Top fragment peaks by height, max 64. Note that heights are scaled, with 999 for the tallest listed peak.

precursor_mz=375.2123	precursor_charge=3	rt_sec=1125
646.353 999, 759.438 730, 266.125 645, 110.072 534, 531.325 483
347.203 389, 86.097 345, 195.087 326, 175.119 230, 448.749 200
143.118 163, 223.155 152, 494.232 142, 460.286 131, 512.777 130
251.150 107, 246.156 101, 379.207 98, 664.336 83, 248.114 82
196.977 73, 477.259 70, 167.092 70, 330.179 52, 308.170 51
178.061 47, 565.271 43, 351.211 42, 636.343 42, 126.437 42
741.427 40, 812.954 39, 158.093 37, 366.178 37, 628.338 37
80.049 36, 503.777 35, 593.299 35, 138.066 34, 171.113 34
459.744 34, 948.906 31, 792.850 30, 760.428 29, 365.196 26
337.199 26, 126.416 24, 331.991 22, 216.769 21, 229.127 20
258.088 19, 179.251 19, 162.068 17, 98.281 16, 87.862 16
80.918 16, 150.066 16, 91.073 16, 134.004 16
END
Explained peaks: 175.119 y1 +R, 246.156 y2 +A, 347.203 y3 +T, 460.286 y4 +L, 531.325 y5 +A, 646.353 y6 +D, 759.438 y7 +I, 448.749 y8²⁺ +H, 477.259 y9²⁺ +G, 512.777 y10²⁺ +A, 171.113 b2 +VA, 365.196 b4 +GH, 593.299 b6 +ID, 664.336 b7 +A, 158.093 y1-NH3, 229.127 y2-NH3, 330.179 y3-NH3, 628.338 y6-H2O, 741.427 y7-H2O, 503.777 y10-H2O²⁺, 143.118 a2, 337.199 a4, 636.343 a7, 167.092 internal GH-CO, 195.087 internal GH, 223.155 internal HI-CO, 251.150 internal HI, 266.125 internal AGH, 308.170 internal GHI, 366.178 internal HID, 379.207 internal AGHI, 86.097 imm L/I, 110.072 imm H
Suggested sequence: VAGHIDALTAR (near certain, 99%)
Precursor error: +0.5 ppm
Backbone bonds with an ion: 10 of 10
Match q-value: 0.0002
From protein: Vacuolar aminopeptidase 1 (SMACR_04402, A0A8S8ZKZ4)
Residues: 137-147
Taxon: Sordaria macrospora
Termini: one end was not made by the enzyme

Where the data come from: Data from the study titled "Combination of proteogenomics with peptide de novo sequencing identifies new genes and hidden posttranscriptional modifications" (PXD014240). The sample was taken from Sordaria macrospora. Recorded for this sample: strain: R19027 (wild type); genotype: wild type; genome: PRJNA391581; material: mycelium; time: 7 days; medium: BMM liquid medium; method: trypsin digestion, pH 8. The proteins were cleaved with trypsin.